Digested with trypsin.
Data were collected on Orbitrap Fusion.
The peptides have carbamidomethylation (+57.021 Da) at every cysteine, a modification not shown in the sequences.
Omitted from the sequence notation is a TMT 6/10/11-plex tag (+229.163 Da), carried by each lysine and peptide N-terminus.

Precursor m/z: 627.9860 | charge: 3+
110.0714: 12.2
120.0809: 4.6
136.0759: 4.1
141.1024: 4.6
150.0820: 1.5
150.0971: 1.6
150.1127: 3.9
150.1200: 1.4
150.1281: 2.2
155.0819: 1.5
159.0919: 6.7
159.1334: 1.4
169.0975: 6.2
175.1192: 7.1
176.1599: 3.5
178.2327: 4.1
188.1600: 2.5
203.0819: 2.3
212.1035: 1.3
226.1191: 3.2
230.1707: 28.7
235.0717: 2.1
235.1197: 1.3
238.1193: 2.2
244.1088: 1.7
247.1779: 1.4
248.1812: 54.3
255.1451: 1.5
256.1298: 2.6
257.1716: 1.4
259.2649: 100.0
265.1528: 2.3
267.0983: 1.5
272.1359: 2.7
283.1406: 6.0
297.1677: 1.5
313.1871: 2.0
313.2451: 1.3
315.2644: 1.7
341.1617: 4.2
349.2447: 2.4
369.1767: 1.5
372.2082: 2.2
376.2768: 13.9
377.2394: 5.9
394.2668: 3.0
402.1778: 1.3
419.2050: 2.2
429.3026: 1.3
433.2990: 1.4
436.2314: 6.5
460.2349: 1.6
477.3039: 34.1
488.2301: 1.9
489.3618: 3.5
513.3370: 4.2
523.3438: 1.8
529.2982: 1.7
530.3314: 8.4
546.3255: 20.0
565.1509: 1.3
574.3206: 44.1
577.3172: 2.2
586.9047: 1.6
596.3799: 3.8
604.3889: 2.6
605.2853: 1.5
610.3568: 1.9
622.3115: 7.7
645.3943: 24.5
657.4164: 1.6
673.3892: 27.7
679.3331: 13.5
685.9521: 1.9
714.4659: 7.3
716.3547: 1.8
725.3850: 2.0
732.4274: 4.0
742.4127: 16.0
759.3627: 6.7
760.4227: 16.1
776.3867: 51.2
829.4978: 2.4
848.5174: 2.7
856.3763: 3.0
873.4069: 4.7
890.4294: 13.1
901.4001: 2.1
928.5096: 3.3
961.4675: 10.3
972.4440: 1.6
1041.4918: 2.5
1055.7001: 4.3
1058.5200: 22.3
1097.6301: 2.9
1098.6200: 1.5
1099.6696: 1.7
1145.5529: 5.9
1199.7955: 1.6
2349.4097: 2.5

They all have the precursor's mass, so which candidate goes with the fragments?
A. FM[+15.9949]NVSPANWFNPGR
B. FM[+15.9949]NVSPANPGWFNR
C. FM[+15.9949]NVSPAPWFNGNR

B

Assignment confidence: probable, 90%
Peak identities:
175.1192 → y1
436.2314 → y3
622.3115 → y4
679.3331 → y5
776.3867 → y6
890.4294 → y7
961.4675 → y8
1058.5200 → y9
1145.5529 → y10
377.2394 → b1
272.1359 → y2-NH3
419.2050 → y3-NH3
605.2853 → y4-NH3
759.3627 → y6-NH3
873.4069 → y7-NH3
1041.4918 → y9-NH3
574.3206 → b3-CH4SO
673.3892 → b4-CH4SO
760.4227 → b5-CH4SO
928.5096 → b7-CH4SO
349.2447 → a1
238.1193 → internal SPA-H2O
256.1298 → internal SPA
283.1406 → internal PAN
341.1617 → internal PGW
488.2301 → internal PGWF
120.0809 → Imm-F
159.0919 → Imm-W
230.1707 → whole tag